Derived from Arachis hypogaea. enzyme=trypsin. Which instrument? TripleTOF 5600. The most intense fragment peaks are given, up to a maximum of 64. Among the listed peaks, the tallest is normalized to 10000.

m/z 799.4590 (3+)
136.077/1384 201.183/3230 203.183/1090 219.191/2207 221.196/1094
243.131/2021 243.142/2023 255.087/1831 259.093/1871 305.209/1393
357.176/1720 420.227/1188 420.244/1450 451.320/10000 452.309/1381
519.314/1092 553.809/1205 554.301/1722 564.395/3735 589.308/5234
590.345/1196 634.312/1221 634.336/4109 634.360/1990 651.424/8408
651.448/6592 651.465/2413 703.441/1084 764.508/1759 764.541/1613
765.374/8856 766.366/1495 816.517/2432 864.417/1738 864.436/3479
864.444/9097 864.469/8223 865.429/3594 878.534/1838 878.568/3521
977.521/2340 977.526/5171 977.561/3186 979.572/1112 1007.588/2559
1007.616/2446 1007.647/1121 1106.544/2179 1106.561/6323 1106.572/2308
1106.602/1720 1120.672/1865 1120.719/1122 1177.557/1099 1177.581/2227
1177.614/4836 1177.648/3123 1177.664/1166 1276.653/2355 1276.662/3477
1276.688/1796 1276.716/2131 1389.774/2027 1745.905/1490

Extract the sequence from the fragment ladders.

From precursor m/z 799.4590 and charge 3+, the neutral mass comes to 2395.355 Da.

y-ion ladder, read starting at the C-terminus, from H2O plus a proton (19.018):
y1 451.320: +432.302 = K(+304.21)
y2 564.395: +113.075 = L/I
y3 651.424: +87.029 = S
y4 764.508: +113.084 = L/I
y5 878.568: +114.060 = N
y6 1007.616: +129.048 = E
Subtract the last y ion from the whole peptide (MH+): 1388.75 = a stretch that the mass alone does not identify

b-ion ladder, read starting at the N-terminus, from a single proton (1.007):
b1 420.244: +419.237 = D with the terminal +304.21
b2 519.314: +99.070 = V
b3 634.336: +115.022 = D
b4 765.374: +131.038 = M
b5 864.444: +99.070 = V
b6 977.526: +113.082 = L/I
b7 1106.572: +129.046 = E
b8 1177.614: +71.042 = A
b9 1276.688: +99.074 = V
b10 1389.774: +113.086 = L/I

Result: [iTRAQ8plex]-DVDMVIEAVIENISLK[iTRAQ8plex], 2395.349 Da (calculated). Caveat: nothing in these steps tells L from I.

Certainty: 0.99
Peak annotations:
ion	m/z
y1 +K[iTRAQ8plex]	451.32
y2 +L	564.40
y3 +S	651.42
y4 +I	764.51
y5 +N	878.57
y6 +E	1007.62
y7 +I	1120.67
b1 +[iTRAQ8plex]-D	420.24
b2 +V	519.31
b3 +D	634.34
b4 +M	765.37
b5 +V	864.44
b6 +I	977.53
b7 +E	1106.57
b8 +A	1177.61
b9 +V	1276.69
b10 +I	1389.77
b13 +ENI	1745.91
int. IEN	357.18